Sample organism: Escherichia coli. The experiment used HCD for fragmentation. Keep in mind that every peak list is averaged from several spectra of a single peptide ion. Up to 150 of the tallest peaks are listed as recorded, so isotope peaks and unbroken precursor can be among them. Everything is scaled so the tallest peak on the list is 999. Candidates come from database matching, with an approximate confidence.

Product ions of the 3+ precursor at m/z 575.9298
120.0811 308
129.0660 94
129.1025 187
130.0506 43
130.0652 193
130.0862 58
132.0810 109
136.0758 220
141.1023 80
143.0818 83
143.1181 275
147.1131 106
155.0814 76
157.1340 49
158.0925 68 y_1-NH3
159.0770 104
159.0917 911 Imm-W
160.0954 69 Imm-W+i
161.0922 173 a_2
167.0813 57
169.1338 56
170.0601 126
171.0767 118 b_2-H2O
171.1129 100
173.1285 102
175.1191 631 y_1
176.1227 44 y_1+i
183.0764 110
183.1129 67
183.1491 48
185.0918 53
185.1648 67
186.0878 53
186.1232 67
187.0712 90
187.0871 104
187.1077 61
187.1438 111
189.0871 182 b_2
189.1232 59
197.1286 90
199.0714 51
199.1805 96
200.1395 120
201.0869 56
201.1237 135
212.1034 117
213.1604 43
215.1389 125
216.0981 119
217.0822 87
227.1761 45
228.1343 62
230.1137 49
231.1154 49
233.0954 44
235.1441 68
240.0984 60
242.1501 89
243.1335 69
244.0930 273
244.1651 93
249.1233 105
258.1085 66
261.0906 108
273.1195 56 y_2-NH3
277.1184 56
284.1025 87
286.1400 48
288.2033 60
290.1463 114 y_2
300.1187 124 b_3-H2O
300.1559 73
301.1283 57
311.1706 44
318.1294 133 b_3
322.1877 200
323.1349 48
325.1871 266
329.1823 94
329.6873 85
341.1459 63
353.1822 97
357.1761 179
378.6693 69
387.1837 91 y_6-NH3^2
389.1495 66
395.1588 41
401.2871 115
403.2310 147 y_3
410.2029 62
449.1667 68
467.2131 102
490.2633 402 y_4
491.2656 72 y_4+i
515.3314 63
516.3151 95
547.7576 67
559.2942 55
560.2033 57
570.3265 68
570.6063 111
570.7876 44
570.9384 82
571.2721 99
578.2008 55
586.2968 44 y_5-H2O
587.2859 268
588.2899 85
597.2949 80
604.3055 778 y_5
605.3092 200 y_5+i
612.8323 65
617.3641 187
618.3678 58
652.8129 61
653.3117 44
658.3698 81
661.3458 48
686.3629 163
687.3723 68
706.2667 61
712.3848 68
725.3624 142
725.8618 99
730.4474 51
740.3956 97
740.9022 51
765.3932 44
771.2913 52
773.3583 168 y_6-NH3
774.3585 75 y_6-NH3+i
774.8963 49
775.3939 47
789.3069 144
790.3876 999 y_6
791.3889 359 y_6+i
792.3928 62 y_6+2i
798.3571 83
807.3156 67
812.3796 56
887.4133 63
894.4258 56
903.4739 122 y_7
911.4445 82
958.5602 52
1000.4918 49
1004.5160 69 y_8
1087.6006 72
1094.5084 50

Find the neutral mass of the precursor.
In daltons, 1724.768, from (m/z − 1.00728) × 3.

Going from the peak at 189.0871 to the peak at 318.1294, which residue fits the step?
Observed 129.0423, residue mass 129.0426, matched to glutamate (E).

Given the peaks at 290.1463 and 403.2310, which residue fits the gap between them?
For a gap of 113.0847, the match is leucine or isoleucine (L/I), with residue mass 113.0841.

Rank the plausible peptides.
1. TSEM(+15.99)EQTLWNSIDR (0.99)

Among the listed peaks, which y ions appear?
y1, y2, y3, y4, y5, y6, y7 and y8.

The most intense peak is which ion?
For m/z 790.3876, the assignment is y_6: the last 6 residues (WNSIDR), charge 1+.